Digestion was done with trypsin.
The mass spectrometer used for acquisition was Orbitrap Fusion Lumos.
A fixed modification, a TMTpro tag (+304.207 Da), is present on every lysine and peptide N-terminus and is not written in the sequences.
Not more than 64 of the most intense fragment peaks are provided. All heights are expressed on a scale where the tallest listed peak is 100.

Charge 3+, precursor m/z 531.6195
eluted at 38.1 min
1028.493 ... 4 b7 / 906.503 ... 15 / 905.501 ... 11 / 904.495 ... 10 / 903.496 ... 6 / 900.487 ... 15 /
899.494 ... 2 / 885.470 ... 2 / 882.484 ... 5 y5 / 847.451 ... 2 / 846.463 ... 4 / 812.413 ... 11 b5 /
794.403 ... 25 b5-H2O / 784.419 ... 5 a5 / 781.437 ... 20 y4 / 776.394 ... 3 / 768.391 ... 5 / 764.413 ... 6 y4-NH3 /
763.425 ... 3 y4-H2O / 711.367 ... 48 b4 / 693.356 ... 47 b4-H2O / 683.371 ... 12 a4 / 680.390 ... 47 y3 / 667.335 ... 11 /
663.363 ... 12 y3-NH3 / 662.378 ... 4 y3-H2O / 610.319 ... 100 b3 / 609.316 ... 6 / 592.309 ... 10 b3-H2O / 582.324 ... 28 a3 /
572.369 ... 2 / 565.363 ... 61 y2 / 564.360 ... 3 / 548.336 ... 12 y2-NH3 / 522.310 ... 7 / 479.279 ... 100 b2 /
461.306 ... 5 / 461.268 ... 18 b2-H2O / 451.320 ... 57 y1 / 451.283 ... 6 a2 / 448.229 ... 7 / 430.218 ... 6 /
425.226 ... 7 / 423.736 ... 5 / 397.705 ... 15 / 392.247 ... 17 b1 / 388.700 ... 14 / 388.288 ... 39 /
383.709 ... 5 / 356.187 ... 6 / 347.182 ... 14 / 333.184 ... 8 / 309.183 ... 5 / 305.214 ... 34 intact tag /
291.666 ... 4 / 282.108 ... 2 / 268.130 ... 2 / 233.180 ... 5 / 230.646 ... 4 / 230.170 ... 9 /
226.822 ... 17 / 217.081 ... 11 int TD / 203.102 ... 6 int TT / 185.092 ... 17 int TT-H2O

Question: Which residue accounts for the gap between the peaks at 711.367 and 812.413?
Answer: The spacing of 101.046 matches threonine (T), whose residue mass is 101.048.

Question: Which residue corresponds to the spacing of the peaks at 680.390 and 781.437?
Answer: Gap of 101.047 observed, consistent with residue mass 101.048 for threonine (T).

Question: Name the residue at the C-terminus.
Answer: Lysine (K).

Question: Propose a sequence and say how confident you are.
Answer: SSMTTTDNK
Est. probability: 99%
Not ruled out: none